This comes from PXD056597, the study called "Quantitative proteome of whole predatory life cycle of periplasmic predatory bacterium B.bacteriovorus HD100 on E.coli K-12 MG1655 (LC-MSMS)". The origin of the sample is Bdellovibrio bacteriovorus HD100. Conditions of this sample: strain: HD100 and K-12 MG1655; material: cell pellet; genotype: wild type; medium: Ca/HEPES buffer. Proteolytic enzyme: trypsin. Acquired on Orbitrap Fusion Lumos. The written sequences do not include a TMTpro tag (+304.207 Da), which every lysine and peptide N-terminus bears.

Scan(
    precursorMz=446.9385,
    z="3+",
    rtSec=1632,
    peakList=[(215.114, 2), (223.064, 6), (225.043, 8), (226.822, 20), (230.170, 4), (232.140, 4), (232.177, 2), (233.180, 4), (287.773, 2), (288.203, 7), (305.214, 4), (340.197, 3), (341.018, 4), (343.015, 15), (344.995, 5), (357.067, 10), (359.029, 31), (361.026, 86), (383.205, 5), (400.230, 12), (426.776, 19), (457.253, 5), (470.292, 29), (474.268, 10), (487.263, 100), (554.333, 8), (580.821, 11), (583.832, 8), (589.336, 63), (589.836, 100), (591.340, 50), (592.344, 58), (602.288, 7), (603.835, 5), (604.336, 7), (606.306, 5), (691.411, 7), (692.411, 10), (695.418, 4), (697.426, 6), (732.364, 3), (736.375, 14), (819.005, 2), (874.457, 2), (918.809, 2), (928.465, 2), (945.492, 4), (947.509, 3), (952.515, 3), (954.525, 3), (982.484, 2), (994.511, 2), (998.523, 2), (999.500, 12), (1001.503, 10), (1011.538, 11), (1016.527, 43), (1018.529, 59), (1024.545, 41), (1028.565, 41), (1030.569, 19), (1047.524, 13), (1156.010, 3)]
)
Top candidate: KDSPAGR
Chance of being right: 0.95
Not ruled out: none
Formula: C45[13C]14H101N13[15N]4O17 | Bond coverage: 4 of 6 | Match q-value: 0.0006 | From protein: Aconitate hydratase (acnA, Q6MIH9) | Protein's organism: Bdellovibrio bacteriovorus | Observed mass: 1337.794 Da
Peak assignments: y(2)-NH3 = 215.11 | y(2) = 232.14 | intact tag = 305.21 | y(4)-NH3 = 383.21 | y(4) = 400.23 | b(2)^2 = 426.78 | b(3)^2 = 470.29 | y(5) = 487.26 | b(5)^2 = 554.33 | y(6) = 602.29